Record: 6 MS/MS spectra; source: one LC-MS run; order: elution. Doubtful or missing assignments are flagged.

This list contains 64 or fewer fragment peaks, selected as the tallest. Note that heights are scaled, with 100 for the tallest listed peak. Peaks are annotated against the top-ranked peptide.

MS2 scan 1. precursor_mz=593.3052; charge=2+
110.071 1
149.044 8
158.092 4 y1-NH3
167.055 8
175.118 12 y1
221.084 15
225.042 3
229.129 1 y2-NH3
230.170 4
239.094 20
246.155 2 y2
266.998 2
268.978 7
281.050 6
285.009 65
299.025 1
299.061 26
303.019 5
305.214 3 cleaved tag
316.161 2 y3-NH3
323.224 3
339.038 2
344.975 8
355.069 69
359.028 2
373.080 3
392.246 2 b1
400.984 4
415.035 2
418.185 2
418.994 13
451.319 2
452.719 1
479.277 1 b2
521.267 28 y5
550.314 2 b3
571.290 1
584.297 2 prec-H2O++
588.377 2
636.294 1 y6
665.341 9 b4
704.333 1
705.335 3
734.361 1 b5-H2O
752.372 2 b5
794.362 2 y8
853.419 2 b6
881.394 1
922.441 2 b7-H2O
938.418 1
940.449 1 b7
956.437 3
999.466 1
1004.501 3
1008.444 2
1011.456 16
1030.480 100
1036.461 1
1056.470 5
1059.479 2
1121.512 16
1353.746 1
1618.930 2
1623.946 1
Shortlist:
#1 [TMTpro]-SSADSTSAR (fairly confident, 90%)
Modifications: a TMTpro tag on the N-terminus; Bonds covered: 8 of 8; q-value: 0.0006

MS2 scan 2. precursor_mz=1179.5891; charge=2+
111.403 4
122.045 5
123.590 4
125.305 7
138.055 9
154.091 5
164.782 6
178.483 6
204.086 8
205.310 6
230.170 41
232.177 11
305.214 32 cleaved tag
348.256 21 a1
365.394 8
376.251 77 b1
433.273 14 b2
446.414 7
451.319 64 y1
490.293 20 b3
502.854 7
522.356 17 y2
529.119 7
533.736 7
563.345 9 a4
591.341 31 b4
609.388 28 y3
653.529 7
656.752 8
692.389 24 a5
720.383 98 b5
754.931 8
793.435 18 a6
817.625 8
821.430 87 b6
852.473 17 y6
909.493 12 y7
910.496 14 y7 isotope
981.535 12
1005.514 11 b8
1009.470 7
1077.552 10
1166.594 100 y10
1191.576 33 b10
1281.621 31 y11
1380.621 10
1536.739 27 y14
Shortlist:
#1 [TMTpro]-AGGTETPSAN[Deamidated]GEAGGGESAK[TMTpro] picked at isotope +1 (fairly confident, 90%)
Modifications: a TMTpro tag on the N-terminus, deamidation on N10 and a TMTpro tag on K20; Bonds covered: 14 of 19

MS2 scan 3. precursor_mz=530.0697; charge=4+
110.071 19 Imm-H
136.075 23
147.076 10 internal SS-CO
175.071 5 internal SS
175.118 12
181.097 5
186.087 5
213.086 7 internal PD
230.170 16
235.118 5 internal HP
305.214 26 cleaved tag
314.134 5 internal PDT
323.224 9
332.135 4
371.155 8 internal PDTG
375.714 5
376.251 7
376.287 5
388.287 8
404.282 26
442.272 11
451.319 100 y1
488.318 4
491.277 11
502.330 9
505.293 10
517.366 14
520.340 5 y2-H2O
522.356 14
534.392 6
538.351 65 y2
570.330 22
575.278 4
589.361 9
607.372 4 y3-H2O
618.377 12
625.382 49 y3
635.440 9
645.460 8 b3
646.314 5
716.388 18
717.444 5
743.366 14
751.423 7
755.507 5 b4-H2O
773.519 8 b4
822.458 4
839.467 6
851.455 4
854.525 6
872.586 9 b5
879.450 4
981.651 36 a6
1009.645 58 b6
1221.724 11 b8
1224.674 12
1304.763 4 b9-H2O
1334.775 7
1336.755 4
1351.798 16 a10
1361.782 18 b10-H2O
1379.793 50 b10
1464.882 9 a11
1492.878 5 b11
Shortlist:
#1 VLK[TMTpro]QVHPDTGISSK[TMTpro] (confident, 99%)
Modifications: a TMTpro tag on K3 and a TMTpro tag on K14; Bonds covered: 9 of 13; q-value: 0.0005

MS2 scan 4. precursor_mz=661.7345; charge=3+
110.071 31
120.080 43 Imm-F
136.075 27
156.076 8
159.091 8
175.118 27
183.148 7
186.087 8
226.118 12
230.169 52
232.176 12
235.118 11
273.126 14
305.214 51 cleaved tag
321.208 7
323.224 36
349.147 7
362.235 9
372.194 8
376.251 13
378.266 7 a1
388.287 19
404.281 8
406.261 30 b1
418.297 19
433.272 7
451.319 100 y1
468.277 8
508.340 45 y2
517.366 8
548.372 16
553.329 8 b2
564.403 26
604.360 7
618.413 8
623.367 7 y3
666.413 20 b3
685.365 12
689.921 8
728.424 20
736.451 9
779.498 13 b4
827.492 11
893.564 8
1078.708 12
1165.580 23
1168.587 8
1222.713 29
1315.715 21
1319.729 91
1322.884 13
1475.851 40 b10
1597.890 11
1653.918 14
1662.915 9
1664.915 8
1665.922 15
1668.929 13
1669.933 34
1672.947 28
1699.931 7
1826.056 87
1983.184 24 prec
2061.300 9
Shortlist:
#1 [TMTpro]-TFLLLRPQSN[Deamidated]GK[TMTpro] (confident, 99%)
Modifications: a TMTpro tag on the N-terminus, deamidation on N10 and a TMTpro tag on K12; Bonds covered: 7 of 11; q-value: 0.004

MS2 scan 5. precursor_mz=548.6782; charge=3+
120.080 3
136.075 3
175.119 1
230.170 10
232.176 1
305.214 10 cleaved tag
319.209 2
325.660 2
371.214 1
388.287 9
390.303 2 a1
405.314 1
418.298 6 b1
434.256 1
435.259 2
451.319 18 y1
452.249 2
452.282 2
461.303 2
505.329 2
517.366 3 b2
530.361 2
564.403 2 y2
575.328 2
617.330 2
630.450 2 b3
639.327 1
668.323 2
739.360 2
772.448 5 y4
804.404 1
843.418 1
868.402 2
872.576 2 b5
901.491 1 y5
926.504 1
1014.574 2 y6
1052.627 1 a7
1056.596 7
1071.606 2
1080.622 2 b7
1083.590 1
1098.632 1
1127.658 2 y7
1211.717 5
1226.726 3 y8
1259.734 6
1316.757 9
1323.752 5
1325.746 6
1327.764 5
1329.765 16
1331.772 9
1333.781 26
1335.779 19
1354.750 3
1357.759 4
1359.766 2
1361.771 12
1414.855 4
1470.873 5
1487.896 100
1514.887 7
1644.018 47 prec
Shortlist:
#1 [TMTpro]-LVILEGELK[TMTpro], carrying a sodium ion in place of a proton (+21.982 Da) at an undetermined site (tentative, 40%)
#2 something else (tentative, 60%)

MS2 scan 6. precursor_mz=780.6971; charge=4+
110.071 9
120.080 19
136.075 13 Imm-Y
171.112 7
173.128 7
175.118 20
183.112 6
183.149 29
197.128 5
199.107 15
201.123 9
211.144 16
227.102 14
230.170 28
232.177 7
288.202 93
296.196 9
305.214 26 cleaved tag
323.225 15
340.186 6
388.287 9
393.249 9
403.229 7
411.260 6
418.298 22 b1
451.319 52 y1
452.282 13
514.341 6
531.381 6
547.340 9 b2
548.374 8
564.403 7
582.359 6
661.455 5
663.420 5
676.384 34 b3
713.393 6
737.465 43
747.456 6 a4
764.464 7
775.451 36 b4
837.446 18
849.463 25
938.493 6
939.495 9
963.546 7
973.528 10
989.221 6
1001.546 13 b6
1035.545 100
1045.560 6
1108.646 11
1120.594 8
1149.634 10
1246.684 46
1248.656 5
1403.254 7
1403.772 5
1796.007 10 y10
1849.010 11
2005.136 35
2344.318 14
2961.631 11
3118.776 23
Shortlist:
#1 [TMTpro]-IEEVPELPLVVEDK[TMTpro]VEGYK[TMTpro] plus a sodium ion in place of a proton (+21.982 Da), site not determined (tentative, 40%)
#2 something else (tentative, 60%)

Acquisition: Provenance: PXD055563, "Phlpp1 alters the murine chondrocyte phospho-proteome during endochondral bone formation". Sample source (organism): Mus musculus. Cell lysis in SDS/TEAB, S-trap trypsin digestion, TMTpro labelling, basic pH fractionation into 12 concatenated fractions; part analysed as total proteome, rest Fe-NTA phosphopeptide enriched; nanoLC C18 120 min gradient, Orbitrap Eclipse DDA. Experimental condition: material: chondrocytes; extract: total protein (unenriched); fraction: 12. Enzyme: trypsin.